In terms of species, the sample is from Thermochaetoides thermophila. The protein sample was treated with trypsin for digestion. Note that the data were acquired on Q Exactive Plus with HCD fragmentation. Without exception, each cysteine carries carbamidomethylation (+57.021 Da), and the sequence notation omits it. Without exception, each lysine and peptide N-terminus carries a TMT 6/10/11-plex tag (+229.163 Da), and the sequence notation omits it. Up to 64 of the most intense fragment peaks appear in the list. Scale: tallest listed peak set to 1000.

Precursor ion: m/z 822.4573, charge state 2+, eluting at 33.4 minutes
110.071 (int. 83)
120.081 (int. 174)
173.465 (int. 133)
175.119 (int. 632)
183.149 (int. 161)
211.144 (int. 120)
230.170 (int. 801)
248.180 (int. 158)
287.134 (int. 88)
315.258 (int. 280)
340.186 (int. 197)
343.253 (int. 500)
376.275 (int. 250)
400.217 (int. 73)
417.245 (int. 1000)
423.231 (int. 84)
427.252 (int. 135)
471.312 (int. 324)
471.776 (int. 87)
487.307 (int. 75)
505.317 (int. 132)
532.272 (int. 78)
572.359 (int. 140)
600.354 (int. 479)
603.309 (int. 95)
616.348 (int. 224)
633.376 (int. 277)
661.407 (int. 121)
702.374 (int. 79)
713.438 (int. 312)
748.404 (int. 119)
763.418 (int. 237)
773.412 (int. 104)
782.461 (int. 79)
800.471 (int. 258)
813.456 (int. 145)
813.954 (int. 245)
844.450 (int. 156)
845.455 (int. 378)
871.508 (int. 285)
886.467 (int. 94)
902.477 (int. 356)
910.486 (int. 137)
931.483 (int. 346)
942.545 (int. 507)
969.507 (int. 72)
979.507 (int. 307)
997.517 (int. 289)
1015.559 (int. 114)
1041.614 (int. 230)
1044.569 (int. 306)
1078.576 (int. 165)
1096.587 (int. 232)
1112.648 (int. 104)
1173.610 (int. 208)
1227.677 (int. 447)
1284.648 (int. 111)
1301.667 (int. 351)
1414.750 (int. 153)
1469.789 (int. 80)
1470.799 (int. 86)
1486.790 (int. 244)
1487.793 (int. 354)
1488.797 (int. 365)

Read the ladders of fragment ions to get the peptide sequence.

Precursor: m/z 822.4573; charge: 2+; neutral mass: 1642.900 Da.

y series read C-terminus first; origin at water plus a proton (19.018):
y1 175.119: +156.101 = R
y3 417.245: +242.126 = a gap that could be E + L/I
y4 532.272: +115.027 = D
y5 603.309: +71.037 = A
y6 702.374: +99.065 = V
y7 773.412: +71.038 = A
y8 844.450: +71.038 = A
y9 931.483: +87.033 = S
y10 1044.569: +113.086 = L/I
y11 1173.610: +129.041 = E
y12 1301.667: +128.057 = Q
Last y ion to whole peptide (MH+): 342.24 = L/I with the terminal +229.16

b series, read from the N-terminus, beginning at a proton (1.007):
b1 343.253: +342.246 = L/I with the terminal +229.16
b2 471.312: +128.059 = Q
b3 600.354: +129.042 = E
b4 713.438: +113.084 = L/I
b5 800.471: +87.033 = S
b6 871.508: +71.037 = A
b7 942.545: +71.037 = A
b8 1041.614: +99.069 = V
b9 1112.648: +71.034 = A
b10 1227.677: +115.029 = D
Interval from the last b ion to the full peptide (MH+ less H2O): 398.22 = residues left unassigned

These steps get as far as LQELSAAVAD[gap 242.126]R, leaving the gaps open. Any L could be I.

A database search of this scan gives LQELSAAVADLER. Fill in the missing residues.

Gap 242.126 -> LE (242.127)
The peptide's calculated mass is 1642.909 Da.

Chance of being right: 0.99
Fragment annotation:
y3: 417.25
intact tag: 230.17
y1: 175.12
b7: 942.55
b1: 343.25
b3: 600.35
b10: 1227.68
y12: 1301.67
y9: 931.48
b2: 471.31
b4: 713.44
y10: 1044.57
b6: 871.51
a1: 315.26
b5: 800.47
precursor-NH3(2+): 813.95
b8: 1041.61
y11: 1173.61
y8: 844.45
precursor-H2O(2+): 813.46
a3: 572.36
y12-NH3: 1284.65
y7: 773.41
b9: 1112.65
y5: 603.31
y2-NH3: 287.13
b5-H2O: 782.46
y6: 702.37
y4: 532.27
y3-NH3: 400.22